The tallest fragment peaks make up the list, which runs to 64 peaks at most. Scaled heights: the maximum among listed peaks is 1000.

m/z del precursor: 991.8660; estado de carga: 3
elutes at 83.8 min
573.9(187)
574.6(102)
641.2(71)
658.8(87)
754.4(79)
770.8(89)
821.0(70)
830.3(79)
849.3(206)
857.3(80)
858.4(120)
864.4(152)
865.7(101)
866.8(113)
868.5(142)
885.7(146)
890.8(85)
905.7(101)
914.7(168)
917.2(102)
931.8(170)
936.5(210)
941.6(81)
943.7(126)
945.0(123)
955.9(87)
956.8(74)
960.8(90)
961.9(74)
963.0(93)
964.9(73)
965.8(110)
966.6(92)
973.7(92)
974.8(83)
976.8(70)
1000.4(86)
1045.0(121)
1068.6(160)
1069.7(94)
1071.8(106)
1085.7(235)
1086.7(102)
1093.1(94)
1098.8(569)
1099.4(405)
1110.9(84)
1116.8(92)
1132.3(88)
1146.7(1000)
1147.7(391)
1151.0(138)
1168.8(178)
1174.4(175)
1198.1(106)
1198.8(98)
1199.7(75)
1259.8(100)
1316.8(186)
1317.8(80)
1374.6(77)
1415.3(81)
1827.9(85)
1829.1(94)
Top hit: LNIGDQIMSIN[Deamidated]GTSLVGLPLSTC[Carbamidomethyl]QSIIK
Estimated probability: 0.55
Measured neutral mass: 2972.576 Da
What each peak is: y10 = 1146.7, y10 M+1 = 1147.7, b10 = 1085.7, y8 = 936.5, y10^2+ = 573.9, y12 = 1316.8, b18^2+ = 914.7, b10-NH3 = 1068.6, b8-NH3 = 868.5, y20^2+ = 1045.0, b10 M+1 = 1086.7, b18-H2O^2+ = 905.7, y11 = 1259.8, b18 M+1 = 1829.1, b10-NH3 M+1 = 1069.7, b19^2+ = 963.0, b18 = 1827.9, y21^2+ = 1110.9, y12 M+1 = 1317.8, b7 = 754.4

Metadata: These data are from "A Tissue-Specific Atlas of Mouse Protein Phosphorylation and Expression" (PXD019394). The origin of the sample is Mus musculus. Sample details: run type: fraction series; material: brain; extract: whole proteome, in-gel tryptic digest; fraction: 4. The protease here was trypsin. Instrument = LTQ Orbitrap; fragmentation = CID. Expect fragment mass errors of up to 0.5 m/z.